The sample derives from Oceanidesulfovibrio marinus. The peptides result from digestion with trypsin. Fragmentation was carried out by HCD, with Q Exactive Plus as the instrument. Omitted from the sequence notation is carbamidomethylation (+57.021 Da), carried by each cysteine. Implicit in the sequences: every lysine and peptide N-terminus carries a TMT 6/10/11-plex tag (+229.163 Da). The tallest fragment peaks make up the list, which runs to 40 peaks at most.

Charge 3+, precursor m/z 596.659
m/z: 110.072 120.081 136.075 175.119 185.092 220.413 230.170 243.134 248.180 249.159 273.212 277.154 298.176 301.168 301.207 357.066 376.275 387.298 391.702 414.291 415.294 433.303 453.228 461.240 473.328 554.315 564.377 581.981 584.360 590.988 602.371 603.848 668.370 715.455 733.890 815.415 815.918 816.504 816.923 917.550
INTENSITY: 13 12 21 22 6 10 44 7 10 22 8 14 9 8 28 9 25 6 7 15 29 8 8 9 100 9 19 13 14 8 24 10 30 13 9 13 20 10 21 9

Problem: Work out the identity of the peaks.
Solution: 175.119 (y_1 +R), 453.228 (y_3 +MF), 554.315 (b_6^2), 603.848 (b_7^2 +V), 668.370 (b_8^2 +E), 733.890 (b_9^2 +M), 120.081 (F immonium), 230.170 (intact tag)

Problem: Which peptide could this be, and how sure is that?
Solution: KTTCTGVEMFR - 98%

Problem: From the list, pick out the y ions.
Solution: y1 and y3.

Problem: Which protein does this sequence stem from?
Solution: Elongation factor Tu (tuf, A0ABX6NCX7), residues 256 to 266 (not unique: other genes encoding it, 1).

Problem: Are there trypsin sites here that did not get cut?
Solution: The enzyme failed to cut after K1, giving a count of 1.

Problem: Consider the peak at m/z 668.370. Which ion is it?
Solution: m/z 668.370 is assigned as b_8^2, that is, the first 8 residues (KTTCTGVE), charge 2+.